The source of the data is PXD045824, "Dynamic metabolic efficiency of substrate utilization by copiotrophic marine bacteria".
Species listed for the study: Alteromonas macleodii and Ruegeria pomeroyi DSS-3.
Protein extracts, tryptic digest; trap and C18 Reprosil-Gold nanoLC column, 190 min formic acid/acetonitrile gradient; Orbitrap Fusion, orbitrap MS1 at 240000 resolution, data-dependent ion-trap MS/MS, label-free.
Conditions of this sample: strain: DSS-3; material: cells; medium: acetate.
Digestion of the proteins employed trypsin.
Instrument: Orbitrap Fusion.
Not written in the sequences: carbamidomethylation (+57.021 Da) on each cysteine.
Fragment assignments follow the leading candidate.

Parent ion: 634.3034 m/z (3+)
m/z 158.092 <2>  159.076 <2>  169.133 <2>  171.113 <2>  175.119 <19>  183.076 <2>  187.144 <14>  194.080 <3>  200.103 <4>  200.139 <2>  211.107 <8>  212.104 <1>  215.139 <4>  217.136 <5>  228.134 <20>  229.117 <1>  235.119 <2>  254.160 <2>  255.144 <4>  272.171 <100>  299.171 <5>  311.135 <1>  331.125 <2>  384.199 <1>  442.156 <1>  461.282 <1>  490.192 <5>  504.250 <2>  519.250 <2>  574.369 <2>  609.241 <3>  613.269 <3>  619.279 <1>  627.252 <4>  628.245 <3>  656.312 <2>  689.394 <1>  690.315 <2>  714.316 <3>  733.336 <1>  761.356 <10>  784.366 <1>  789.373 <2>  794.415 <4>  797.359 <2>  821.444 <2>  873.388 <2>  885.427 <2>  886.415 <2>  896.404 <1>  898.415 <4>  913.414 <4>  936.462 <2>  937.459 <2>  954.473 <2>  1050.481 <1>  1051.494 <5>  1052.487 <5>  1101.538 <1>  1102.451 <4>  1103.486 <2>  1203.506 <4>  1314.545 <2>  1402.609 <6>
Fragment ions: 175.119 [y1 +R], 272.171 [y2 +P], 761.356 [y6], 898.415 [y7 +H], 228.134 [b2 +VQ], 299.171 [b3 +A], 158.092 [y1-NH3], 254.160 [y2-H2O], 255.144 [y2-NH3], 211.107 [b2-NH3], 200.139 [a2], 159.076 [internal-TG], 200.103 [internal-QA], 235.119 [internal-HP], 331.125 [internal-TGGD], 490.192 [internal-PYND]
ID: VQAQTGGDFVHPYNDPR (confidence 0.90)
Modified residues: none
Chemical formula: C83H121N25O27
Backbone bonds with an ion: 6 of 16
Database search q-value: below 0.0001
Species: Ruegeria pomeroyi
Neutral mass: 1899.888 Da
Residues whose order the peaks leave open: V1-Q2, Q4-V10, P12-D15